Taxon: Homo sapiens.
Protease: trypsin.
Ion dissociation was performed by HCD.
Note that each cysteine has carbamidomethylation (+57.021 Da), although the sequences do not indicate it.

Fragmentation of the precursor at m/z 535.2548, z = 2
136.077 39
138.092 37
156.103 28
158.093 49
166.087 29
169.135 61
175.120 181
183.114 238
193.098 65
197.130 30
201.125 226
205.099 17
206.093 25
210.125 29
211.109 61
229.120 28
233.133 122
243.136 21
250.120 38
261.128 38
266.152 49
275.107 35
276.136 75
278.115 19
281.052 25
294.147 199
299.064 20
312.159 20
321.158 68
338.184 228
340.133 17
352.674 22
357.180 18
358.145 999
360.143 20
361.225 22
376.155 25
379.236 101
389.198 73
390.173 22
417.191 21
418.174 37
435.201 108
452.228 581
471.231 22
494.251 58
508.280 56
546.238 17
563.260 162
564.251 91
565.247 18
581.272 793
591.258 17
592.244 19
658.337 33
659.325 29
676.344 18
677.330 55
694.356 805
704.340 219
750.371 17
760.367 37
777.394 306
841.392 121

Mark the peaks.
{"immonium Y": 136.077, "y1-NH3": 158.093, "y1": 175.120, "a2": 201.125, "b2-H2O": 211.109, "b2": 229.120, "int. M(ox)L-CO": 233.133, "int. LE": 243.136, "int. NY-CO": 250.120, "int. M(ox)L": 261.128, "int. NY": 278.115, "b3-CH4SO": 312.159, "y2-NH3": 321.158, "y2": 338.184, "int. LEN": 357.180, "b3-H2O": 358.145, "b3": 376.155, "int. M(ox)LE": 390.173, "y3-NH3": 435.201, "y3": 452.228, "b4-H2O": 471.231, "y4-H2O": 563.260, "y4": 581.272, "y5-H2O": 676.344, "y5-NH3": 677.330, "y5": 694.356, "y6-CH4SO": 777.394, "y6": 841.392}

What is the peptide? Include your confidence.
EVM(ox)LENYR - 99%

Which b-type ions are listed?
b2 and b3.

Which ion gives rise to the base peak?
m/z 358.145 is due to b3-H2O, that is, the first 3 residues (EVM), charge 1+ after loss of water.

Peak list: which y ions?
y1, y2, y3, y4, y5 and y6.

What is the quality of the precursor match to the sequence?
m/z calculated: 535.2528. Resulting error: +3.8 ppm.